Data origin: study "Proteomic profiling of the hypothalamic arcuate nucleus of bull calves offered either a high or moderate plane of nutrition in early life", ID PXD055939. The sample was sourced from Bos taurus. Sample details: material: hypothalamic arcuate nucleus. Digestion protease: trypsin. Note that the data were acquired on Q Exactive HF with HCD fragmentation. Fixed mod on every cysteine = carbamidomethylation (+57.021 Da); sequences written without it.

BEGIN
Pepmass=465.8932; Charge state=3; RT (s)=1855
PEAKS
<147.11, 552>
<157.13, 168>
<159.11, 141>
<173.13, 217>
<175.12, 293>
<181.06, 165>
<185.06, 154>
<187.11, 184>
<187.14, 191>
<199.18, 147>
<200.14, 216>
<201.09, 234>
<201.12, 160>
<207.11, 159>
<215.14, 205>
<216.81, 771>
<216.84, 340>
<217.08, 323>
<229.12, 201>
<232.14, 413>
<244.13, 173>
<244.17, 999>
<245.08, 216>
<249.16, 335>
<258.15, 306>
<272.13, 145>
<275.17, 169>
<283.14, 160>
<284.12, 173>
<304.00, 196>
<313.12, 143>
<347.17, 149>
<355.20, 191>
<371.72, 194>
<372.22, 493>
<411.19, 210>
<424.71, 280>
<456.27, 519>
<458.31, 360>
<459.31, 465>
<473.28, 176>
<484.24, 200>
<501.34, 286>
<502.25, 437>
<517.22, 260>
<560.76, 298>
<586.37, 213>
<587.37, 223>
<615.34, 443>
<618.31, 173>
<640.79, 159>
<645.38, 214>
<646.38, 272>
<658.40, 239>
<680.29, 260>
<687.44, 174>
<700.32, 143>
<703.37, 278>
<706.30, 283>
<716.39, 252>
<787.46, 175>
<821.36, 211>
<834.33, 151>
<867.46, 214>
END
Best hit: KDEGSYTLEEPK
Chance of being right: 0.99
Elemental formula: C60H94N14O24
Share of listed intensity explained: 23%
Cleavages seen: 8 of 11
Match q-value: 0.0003
Interpreted peaks: 147.11 -> y(1) | 244.17 -> y(2) | 187.11 -> y(3)++ | 502.25 -> y(4) | 615.34 -> y(5) | 716.39 -> y(6) | 244.13 -> b(2) | 517.22 -> b(5) | 680.29 -> b(6) | 355.20 -> y(3)-H2O | 484.24 -> y(4)-H2O